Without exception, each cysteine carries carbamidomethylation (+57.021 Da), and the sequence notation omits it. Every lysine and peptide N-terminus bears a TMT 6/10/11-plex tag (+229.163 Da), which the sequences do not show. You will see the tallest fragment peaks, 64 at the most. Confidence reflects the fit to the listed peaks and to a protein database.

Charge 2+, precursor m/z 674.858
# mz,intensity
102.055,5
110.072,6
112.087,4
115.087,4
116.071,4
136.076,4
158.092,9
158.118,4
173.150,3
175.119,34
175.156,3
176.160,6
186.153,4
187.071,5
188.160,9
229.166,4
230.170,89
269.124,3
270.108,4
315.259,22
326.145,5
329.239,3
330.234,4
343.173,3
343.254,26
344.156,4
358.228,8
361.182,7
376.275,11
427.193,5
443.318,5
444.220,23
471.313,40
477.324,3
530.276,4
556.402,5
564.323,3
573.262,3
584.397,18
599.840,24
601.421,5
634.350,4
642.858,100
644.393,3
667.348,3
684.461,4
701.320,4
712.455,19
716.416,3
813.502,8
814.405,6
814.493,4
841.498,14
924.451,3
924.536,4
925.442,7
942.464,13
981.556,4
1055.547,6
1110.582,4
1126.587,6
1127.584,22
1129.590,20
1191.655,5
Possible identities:
  IQLQEM[Oxidation]GER [secure]
Molecular formula: C53[13C]4H98N15[15N]O19S
Explained intensity: 68%
From protein: Nesprin-1 (Syne1, Q6ZWR6)
Position in protein: 7837-7845
Protein's organism: Mus musculus
Neutral mass: 1347.701 Da
Interpreted peaks: 175.12 [y1 +R] | 361.18 [y3 +GE] | 343.25 [b1 +I] | 471.31 [b2 +Q] | 584.40 [b3 +L] | 712.46 [b4 +Q] | 841.50 [b5 +E] | 158.09 [y1-NH3] | 343.17 [y3-H2O] | 344.16 [y3-NH3] | 444.22 [y4-CH4SO] | 573.26 [y5-CH4SO] | 701.32 [y6-CH4SO] | 814.41 [y7-CH4SO] | 942.46 [y8-CH4SO] | 924.54 [b6-CH4SO] | 981.56 [b7-CH4SO] | 315.26 [a1] | 443.32 [a2] | 556.40 [a3] | 684.46 [a4] | 813.50 [a5] | 642.86 [parent-CH4SO^2] | 102.06 [immonium E] | 112.09 [immonium R-NH3] | 230.17 [cleaved tag]

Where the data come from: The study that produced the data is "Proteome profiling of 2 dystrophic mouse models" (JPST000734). Species of origin: Mus musculus. Conditions of this sample: strain: C57BL/6 background; material: tibialis anterior muscle; health: mixed: healthy and Duchenne muscular dystrophy models; multiplexed genotypes: wild type, mdx, mdx52 (3 mice each); fraction: IEF fraction 55. The sample was digested using trypsin. The measurements used Q Exactive as the mass spectrometer and HCD for fragmentation.